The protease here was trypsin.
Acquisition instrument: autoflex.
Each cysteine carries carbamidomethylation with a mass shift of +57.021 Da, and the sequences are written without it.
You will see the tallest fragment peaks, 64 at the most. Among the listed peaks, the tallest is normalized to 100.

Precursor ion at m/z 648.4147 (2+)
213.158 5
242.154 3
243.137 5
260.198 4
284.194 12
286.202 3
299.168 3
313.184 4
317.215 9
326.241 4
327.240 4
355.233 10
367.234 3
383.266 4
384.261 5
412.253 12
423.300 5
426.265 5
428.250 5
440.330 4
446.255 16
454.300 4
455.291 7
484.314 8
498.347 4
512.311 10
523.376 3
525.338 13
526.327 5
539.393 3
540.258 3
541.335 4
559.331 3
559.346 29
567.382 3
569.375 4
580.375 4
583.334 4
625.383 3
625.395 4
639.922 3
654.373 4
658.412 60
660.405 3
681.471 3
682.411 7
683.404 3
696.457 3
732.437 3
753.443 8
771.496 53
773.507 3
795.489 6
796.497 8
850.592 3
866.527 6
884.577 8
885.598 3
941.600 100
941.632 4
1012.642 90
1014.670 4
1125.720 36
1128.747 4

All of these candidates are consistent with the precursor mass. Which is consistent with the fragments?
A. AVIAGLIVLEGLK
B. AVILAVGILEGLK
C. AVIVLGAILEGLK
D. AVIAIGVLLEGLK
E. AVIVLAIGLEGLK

A
The number of matched b and y ions is 14 for A, 9 for B, 9 for C, 12 for D and 10 for E.

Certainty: 0.99
Fragment assignments:
260.198 → y2
317.215 → y3
446.255 → y4
559.346 → y5
658.412 → y6
771.496 → y7
884.577 → y8
941.600 → y9
1012.642 → y10
1125.720 → y11
284.194 → b3
355.233 → b4
412.253 → b5
525.338 → b6
428.250 → y4-H2O
541.335 → y5-H2O
327.240 → a4
384.261 → a5
213.158 → int(VI)
326.241 → int(LIV)
383.266 → int(GLIV)